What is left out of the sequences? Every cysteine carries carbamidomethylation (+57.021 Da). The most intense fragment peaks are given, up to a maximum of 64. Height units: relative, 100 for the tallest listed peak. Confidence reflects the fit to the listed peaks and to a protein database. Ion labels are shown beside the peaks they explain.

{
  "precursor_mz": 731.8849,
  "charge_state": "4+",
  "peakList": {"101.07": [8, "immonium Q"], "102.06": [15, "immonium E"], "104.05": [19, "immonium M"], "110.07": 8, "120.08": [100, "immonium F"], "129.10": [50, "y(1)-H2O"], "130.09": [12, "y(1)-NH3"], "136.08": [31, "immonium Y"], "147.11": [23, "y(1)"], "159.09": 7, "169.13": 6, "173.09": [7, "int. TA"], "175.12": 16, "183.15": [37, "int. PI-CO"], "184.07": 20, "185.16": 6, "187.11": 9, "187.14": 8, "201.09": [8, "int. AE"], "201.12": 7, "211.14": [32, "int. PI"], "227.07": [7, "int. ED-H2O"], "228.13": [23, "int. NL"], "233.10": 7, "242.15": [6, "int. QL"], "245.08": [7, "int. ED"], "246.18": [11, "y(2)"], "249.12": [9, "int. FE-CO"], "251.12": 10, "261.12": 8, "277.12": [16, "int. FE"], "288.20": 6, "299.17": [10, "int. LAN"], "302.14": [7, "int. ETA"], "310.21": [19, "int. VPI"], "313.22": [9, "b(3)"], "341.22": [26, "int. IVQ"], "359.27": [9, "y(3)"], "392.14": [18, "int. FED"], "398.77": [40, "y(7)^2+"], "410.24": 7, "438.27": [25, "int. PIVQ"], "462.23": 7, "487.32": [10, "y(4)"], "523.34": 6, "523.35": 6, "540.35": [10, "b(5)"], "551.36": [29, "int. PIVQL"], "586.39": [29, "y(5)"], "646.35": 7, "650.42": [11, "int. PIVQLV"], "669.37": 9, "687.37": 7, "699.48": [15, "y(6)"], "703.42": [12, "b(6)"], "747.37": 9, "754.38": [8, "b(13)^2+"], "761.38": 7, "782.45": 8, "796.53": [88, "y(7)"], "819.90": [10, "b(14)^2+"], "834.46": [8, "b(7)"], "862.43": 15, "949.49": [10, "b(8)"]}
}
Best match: KLANLYMDKETAEMFEDVPIVQLVK, probability 0.99
Theoretical neutral mass: 2923.5075 Da
Intensity explained: 80%
Protein match: Bifunctional D12/D15 fatty acid desaturase (NCU09497, Q7S008)
Measured neutral mass: 2923.510 Da
Residues whose order the peaks leave open: K1-A3, N4-L5, K9-E13, F15-V18

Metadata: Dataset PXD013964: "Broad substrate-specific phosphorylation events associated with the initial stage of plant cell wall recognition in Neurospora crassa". The sample derives from Neurospora crassa. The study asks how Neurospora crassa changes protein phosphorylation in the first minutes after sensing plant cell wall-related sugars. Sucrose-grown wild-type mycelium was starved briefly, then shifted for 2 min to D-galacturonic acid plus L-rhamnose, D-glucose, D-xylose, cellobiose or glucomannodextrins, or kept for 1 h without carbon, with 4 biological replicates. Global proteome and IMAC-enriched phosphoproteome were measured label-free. Experimental condition: strain: FGSC 2489; genotype: wild type; medium: Vogel's salts, pre-grown on 2% sucrose; treatment: D-galacturonic acid + L-rhamnose; dose: 1 mM each; time: 2 minute. Proteolysis: trypsin. Instrument of acquisition: Q Exactive.